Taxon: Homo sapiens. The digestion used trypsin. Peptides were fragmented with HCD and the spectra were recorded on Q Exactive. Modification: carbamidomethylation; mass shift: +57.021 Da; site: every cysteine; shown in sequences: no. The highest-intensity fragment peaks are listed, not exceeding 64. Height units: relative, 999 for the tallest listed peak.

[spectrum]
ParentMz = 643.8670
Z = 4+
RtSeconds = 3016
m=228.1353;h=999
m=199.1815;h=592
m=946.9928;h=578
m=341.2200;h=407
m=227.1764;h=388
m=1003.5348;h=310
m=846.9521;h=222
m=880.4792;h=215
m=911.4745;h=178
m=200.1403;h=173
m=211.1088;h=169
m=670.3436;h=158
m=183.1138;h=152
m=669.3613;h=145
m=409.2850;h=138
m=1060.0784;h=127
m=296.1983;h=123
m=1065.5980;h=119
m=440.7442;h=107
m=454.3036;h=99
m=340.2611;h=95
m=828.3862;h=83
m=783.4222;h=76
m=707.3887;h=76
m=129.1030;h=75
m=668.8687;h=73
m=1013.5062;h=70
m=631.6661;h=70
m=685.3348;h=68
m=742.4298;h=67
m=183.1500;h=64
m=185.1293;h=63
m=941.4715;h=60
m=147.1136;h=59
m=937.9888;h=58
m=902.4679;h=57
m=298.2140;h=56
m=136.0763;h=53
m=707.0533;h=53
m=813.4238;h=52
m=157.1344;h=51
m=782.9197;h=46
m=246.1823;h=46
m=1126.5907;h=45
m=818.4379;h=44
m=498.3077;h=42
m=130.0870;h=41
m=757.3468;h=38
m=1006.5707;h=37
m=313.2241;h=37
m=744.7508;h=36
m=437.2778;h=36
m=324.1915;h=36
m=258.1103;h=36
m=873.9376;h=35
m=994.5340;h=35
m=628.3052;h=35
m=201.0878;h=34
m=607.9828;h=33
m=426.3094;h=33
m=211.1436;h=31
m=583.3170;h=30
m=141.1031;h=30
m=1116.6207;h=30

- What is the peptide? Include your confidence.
    LNIIIIAEGAIDRN[Deamidated]GKPISSSYVK - very strong

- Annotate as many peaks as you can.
  147.1136 = y1, 246.1823 = y2, 583.3170 = y5, 670.3436 = y6, 783.4222 = y7, 880.4792 = y8, 440.7442 = y8(2+), 1065.5980 = y10, 668.8687 = y12(2+), 782.9197 = y14(2+), 818.4379 = y15(2+), 846.9521 = y16(2+), 911.4745 = y17(2+), 607.9828 = y17(3+), 946.9928 = y18(2+), 631.6661 = y18(3+), 1003.5348 = y19(2+), 669.3613 = y19(3+), 1060.0784 = y20(2+), 707.0533 = y20(3+), 1116.6207 = y21(2+), 744.7508 = y21(3+), 228.1353 = b2, 341.2200 = b3, 454.3036 = b4, 129.1030 = y1-H2O, 130.0870 = y1-NH3, 902.4679 = y17-H2O(2+), 937.9888 = y18-H2O(2+), 994.5340 = y19-H2O(2+), 211.1088 = b2-NH3, 324.1915 = b3-NH3, 437.2778 = b4-NH3, 200.1403 = a2, 313.2241 = a3, 426.3094 = a4, 157.1344 = int. IA-CO, 183.1500 = int. PI-CO, 185.1293 = int. IA, 199.1815 = int. II-CO, 201.0878 = int. AE, 211.1436 = int. PI, 227.1764 = int. II, 258.1103 = int. AEG, 298.2140 = int. IIA, 340.2611 = int. III, 136.0763 = immonium Y, 707.3887 = y20(3+) iso1

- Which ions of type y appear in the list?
  y1, y2, y5, y6, y7, y8, y10, y12, y14, y15, y16, y17, y18, y19, y20 and y21.